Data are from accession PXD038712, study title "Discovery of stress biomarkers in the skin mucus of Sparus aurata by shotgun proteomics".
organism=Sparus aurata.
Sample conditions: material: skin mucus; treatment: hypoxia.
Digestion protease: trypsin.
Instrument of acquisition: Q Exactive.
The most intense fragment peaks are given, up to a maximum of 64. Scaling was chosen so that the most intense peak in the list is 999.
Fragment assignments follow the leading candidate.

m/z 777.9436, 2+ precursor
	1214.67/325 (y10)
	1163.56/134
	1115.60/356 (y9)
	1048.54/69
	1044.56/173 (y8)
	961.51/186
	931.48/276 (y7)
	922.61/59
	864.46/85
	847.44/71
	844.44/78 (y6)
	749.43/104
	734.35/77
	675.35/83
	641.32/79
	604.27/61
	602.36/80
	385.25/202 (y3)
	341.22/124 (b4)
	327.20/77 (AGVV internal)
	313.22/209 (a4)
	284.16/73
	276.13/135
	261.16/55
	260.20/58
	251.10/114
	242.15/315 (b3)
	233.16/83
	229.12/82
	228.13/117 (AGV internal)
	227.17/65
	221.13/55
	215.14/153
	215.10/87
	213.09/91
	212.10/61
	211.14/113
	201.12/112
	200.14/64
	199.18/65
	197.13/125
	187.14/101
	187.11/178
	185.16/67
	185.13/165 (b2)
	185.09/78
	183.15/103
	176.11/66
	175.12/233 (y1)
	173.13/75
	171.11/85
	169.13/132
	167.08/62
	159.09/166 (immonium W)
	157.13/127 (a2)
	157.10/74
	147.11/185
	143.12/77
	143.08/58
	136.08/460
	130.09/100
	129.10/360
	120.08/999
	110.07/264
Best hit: LAGVVALSC(+57.02)WLPLR (confident)
Chemical formula: C72H119N19O17S; Calculated mass: 1553.8752 Da; Mass error: -1.6 ppm; Explained intensity: 32%; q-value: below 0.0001; Taxon: Sparus aurata; Precursor neutral mass: 1553.873 Da; Order not fixed by the main ion series: L1-A2, C9-L11, P12-L13